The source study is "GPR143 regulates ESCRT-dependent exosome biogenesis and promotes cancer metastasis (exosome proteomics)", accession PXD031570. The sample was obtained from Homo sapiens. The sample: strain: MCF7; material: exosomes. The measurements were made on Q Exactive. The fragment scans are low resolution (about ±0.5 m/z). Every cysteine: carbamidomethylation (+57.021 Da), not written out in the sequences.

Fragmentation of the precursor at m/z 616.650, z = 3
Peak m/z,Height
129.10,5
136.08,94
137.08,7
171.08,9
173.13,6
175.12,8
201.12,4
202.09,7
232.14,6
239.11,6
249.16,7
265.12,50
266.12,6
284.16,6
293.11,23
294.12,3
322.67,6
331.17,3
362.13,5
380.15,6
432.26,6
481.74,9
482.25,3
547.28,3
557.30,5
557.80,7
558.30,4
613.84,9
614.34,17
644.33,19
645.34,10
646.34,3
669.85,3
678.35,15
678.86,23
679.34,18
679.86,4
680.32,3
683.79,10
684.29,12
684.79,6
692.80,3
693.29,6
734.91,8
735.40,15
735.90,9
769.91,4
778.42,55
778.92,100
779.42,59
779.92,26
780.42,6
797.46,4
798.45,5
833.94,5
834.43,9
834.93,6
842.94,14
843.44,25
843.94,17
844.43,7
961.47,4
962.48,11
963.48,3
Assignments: -
Proposed sequence: none found
Measured neutral mass: 1846.928 Da